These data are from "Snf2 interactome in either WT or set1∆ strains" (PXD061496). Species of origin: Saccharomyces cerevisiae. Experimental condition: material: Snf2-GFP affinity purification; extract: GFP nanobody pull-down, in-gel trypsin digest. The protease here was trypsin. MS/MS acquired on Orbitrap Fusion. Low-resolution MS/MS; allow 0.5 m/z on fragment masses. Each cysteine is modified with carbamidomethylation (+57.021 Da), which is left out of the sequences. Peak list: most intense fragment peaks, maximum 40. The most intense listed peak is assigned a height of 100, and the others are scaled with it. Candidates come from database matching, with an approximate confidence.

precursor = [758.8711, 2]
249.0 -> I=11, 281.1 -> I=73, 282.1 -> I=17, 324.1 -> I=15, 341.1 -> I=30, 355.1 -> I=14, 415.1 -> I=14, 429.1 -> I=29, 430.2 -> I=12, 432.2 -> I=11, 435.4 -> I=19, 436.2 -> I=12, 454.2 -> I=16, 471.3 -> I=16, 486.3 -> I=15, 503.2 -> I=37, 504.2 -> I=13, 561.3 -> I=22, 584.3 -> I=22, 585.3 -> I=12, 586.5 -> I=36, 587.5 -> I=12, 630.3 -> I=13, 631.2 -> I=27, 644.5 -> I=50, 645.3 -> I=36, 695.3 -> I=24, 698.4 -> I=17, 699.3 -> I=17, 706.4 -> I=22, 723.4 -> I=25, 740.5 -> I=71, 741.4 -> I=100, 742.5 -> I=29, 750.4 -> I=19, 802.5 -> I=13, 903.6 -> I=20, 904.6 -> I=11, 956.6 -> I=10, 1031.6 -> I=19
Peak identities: 432.2 [y3] | 561.3 [y4] | 802.5 [y6] | 903.6 [y7] | 1031.6 [y8] | 415.1 [b4] | 486.3 [b5] | 956.6 [b9] | 698.4 [b7-NH3] | 904.6 [y7 isotope]
Likeliest peptide: GQQTAQTQLEQQ(+0.98)R (tentative); or GQQTAQTQLEQ(+0.98)QR (tentative)
The fragments leave the site open.